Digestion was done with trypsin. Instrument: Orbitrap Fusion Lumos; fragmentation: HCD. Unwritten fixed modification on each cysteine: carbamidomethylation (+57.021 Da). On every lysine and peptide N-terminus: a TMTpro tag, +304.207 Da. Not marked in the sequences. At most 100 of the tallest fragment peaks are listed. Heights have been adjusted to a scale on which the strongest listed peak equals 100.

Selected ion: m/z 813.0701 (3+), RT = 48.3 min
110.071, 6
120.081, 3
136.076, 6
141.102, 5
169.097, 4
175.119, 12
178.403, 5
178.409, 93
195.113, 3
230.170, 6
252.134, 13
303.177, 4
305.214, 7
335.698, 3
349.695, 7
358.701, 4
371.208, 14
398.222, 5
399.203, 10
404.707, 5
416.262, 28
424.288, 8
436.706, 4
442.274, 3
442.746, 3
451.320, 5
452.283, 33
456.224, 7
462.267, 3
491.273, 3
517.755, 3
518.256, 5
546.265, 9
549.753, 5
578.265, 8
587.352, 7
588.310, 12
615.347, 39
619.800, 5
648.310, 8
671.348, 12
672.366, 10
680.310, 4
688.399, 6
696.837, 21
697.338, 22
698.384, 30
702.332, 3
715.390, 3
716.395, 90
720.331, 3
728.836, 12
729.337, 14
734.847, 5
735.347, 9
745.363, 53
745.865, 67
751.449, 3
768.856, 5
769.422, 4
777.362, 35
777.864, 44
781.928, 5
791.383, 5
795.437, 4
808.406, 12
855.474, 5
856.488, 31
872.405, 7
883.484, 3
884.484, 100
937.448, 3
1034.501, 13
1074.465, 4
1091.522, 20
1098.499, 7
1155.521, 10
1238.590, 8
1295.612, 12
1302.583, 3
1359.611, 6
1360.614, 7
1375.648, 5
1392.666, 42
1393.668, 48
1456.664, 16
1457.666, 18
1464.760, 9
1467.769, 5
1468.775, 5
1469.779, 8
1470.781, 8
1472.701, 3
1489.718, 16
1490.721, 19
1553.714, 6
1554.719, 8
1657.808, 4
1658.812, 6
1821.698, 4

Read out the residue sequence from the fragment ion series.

The uncharged mass of the precursor at m/z 813.0701 (3+) is 2436.188 Da.

In the y series, reading runs from the C-terminus and begins at water plus a proton (19.018):
y1 175.119: +156.101 = R
y2 303.177: +128.058 = Q
y3 416.262: +113.085 = L/I
y5 588.310: +172.048 = maybe D + G; order not shown
y6 735.347: +147.037 = M(+15.99)
y7 872.405: +137.058 = H
y9 1098.499: +226.094 = maybe E + P; order not shown
y10 1155.521: +57.022 = G
y11 1302.583: +147.062 = F
y12 1359.611: +57.028 = G
y13 1456.664: +97.053 = P
y14 1553.714: +97.050 = P
Interval from the last y ion to the full peptide (MH+): 883.48 = residues not identified by this step

b ladder, read from the N-terminal end, beginning with a proton (1.007):
b1 452.283: +451.276 = F with the terminal +304.21
b2 615.347: +163.064 = Y
b3 716.395: +101.048 = T
b5 884.484: +168.089 = maybe A + P; order not shown

The steps fix FYT[168.089]PPGFG[226.094]HM(ox)[172.048]LQR, where a mass stands for residues that they leave open. I and L are not distinguished.

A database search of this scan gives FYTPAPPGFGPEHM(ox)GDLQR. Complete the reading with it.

Gap 168.089 -> PA (168.090)
Gap 226.094 -> PE (226.095)
Gap 172.048 -> GD (172.048)
The whole peptide comes to 2436.186 Da, against 2436.188 measured.

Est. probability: 0.99
Peak identities: 175.119 = y1, 303.177 = y2, 416.262 = y3, 588.310 = y5, 735.347 = y6, 872.405 = y7, 436.706 = y7++, 1098.499 = y9, 549.753 = y9++, 1155.521 = y10, 578.265 = y10++, 1302.583 = y11, 1359.611 = y12, 680.310 = y12++, 1456.664 = y13, 728.836 = y13++, 1553.714 = y14, 777.362 = y14++, 452.283 = b1, 615.347 = b2, 716.395 = b3, 884.484 = b5, 671.348 = y6-CH4SO, 808.406 = y7-CH4SO, 404.707 = y7-CH4SO++, 937.448 = y8-CH4SO, 1034.501 = y9-CH4SO, 517.755 = y9-CH4SO++, 1091.522 = y10-CH4SO, 546.265 = y10-CH4SO++, 1238.590 = y11-CH4SO, 1295.612 = y12-CH4SO, 648.310 = y12-CH4SO++, 1392.666 = y13-CH4SO, 696.837 = y13-CH4SO++, 1489.718 = y14-CH4SO, 745.363 = y14-CH4SO++, 768.856 = y14-NH3++, 1657.808 = y16-CH4SO, 698.384 = b3-H2O, 795.437 = b4-H2O, 424.288 = a1, 587.352 = a2, 688.399 = a3, 856.488 = a5, 252.134 = int PPG, 399.203 = int PPGF, 456.224 = int PPGFG, 110.071 = imm(H), 120.081 = imm(F), 136.076 = imm(Y), 305.214 = whole tag, 697.338 = y13-CH4SO++ iso1, 729.337 = y13++ iso1, 745.865 = y14-CH4SO++ iso1, 777.864 = y14++ iso1, 1360.614 = y12 iso1, 1393.668 = y13-CH4SO iso1, 1457.666 = y13 iso1, 1490.721 = y14-CH4SO iso1, 1554.719 = y14 iso1, 1658.812 = y16-CH4SO iso1